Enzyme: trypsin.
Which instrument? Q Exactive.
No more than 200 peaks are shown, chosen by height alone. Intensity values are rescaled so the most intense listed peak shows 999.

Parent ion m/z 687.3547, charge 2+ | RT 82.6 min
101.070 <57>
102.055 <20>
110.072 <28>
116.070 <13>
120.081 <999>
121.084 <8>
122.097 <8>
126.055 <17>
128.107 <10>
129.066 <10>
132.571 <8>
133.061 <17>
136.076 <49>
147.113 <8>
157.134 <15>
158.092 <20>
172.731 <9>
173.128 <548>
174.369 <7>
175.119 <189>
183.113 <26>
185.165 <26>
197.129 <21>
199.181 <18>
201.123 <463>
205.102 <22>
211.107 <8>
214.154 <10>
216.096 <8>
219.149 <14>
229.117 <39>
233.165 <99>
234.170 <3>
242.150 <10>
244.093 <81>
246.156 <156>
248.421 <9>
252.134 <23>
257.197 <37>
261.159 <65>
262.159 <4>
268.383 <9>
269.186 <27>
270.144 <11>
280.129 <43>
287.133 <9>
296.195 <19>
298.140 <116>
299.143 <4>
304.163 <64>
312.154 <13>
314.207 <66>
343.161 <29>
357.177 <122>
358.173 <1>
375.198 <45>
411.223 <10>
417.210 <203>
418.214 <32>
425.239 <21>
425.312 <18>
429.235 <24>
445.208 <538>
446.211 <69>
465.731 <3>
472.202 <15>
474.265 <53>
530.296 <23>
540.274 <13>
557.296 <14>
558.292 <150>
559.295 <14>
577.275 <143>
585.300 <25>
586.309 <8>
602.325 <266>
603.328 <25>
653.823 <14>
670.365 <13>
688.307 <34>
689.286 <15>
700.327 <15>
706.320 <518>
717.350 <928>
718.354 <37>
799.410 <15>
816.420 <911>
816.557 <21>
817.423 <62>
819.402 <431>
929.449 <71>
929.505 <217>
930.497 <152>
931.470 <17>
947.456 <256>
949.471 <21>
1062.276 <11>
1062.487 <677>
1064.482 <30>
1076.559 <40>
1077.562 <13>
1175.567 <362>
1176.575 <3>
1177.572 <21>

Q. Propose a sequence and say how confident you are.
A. [-17.0265]-QSVFLVDQVEAR - 99%

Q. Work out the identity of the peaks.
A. 101.070 -> imm(Q), 102.055 -> imm(E), 120.081 -> imm(F), 121.084 -> imm(F) isotope, 158.092 -> y1-NH3, 175.119 -> y1, 211.107 -> internal VE-H2O, 216.096 -> internal DQ-CO, 229.117 -> internal VE, 233.165 -> internal FL-CO, 234.170 -> internal FL-CO isotope, 244.093 -> internal DQ, 246.156 -> y2, 261.159 -> internal FL, 270.144 -> a3, 280.129 -> b3-H2O, 298.140 -> b3, 299.143 -> b3 isotope, 343.161 -> internal VDQ, 357.177 -> internal QVE, 358.173 -> y3-NH3, 375.198 -> y3, 417.210 -> a4, 418.214 -> a4 isotope, 445.208 -> b4, 446.211 -> b4 isotope, 472.202 -> internal DQVE, 474.265 -> y4, 530.296 -> a5, 558.292 -> b5, 559.295 -> b5 isotope, 585.300 -> y5-NH3, 602.325 -> y5, 603.328 -> y5 isotope, 700.327 -> y6-NH3, 717.350 -> y6, 718.354 -> y6 isotope, 816.420 -> y7, 817.423 -> y7 isotope, 929.505 -> y8
Likely co-fragmented peptide: SLLDQIEC[+57.0215]LER/2 at m/z 688.35, with 201.123 -> b2, 304.163 -> y2, 314.207 -> b3, 429.235 -> b4, 557.296 -> b5, 577.275 -> y4, 706.320 -> y5, 819.402 -> y6, 947.456 -> y7, 1062.487 -> y8, 1175.567 -> y9